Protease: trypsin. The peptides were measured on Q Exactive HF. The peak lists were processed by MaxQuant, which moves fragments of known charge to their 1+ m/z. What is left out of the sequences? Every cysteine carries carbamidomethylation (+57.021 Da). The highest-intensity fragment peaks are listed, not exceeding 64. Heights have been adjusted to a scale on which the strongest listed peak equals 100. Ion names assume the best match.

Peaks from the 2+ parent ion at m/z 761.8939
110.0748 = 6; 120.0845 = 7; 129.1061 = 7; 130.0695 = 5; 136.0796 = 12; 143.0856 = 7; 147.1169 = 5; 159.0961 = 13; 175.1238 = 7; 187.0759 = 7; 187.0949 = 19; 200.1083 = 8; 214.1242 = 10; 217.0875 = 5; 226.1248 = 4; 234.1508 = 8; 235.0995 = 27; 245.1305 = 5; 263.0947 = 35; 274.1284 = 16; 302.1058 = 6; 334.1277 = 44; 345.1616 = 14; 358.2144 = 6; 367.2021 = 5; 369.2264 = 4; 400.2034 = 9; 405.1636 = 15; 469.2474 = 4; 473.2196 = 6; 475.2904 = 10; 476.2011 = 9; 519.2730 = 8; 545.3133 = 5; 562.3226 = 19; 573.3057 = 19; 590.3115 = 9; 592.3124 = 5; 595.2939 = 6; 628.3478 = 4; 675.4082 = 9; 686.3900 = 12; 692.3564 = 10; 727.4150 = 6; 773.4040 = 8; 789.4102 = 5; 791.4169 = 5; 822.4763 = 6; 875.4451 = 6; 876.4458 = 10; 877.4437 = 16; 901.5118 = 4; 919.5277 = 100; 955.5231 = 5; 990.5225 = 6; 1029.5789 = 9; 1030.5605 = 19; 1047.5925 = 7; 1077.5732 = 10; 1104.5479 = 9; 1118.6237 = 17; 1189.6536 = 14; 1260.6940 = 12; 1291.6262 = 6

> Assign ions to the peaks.
245.13 int PF, 334.13 b3, 345.16 int MAAA, 358.21 int PFL, 405.16 b4, 475.29 y5, 476.20 b5, 562.32 y6, 573.31 int PFLSGA, 675.41 y7, 822.48 y8, 901.51 y9-H2O, 919.53 y9, 1029.58 y10-H2O, 1030.56 y10-NH3, 1047.59 y10, 1118.62 y11, 1189.65 y12, 1260.69 y13

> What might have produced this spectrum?
MMAAAQPFLSGAISK
How sure: 0.99

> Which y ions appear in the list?
y5, y6, y7, y8, y9, y10, y11, y12 and y13.

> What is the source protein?
Vitamin B12-dependent ribonucleotide reductase (nrdJ, A0ABY3YX39), residues 652 to 666.

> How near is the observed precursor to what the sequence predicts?
m/z (calc) = 761.8915; error = +3.2 ppm.